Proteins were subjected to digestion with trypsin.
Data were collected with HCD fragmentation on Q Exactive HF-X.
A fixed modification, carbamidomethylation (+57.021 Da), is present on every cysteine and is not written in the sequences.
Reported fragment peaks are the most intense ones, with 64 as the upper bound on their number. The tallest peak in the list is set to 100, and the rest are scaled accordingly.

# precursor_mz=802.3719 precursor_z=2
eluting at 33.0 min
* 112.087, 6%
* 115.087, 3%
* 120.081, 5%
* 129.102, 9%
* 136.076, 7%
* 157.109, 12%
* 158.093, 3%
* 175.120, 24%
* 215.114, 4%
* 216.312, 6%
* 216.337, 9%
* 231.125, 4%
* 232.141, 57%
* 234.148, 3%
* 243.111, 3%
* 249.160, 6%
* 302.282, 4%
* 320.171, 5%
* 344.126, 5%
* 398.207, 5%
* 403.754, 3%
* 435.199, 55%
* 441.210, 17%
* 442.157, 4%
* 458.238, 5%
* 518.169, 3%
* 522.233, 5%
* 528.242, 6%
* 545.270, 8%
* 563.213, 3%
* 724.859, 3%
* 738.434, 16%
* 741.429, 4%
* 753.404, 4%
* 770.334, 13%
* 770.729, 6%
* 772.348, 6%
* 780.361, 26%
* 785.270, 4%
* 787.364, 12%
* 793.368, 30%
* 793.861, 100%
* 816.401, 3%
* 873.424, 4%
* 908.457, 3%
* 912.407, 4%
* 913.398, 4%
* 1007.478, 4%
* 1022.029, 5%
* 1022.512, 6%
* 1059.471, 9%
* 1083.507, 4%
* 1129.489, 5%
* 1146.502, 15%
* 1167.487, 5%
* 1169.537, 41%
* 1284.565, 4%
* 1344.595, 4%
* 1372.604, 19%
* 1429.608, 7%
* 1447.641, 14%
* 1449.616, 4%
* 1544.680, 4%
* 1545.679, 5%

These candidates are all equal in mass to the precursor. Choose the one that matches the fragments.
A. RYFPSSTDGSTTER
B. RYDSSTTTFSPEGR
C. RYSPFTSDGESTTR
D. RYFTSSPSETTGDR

Answer: B (RYDSSTTTFSPEGR).

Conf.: confident
Fragment matches:
112.087,imm. R-NH3
120.081,imm. F
136.076,imm. Y
157.109,y(1)-H2O
158.093,y(1)-NH3
175.120,y(1)
215.114,y(2)-NH3
232.141,y(2)
320.171,b(2)
435.199,b(3)
441.210,y(4)-NH3
458.238,y(4)
522.233,b(4)
528.242,y(5)-NH3
545.270,y(5)
793.368,y(7)
793.861,precursor-NH3^2
912.407,b(8)
1059.471,b(9)
1129.489,b(10)-NH3
1146.502,b(10)
1169.537,y(11)
1284.565,y(12)
1372.604,b(12)
1429.608,b(13)
1447.641,y(13)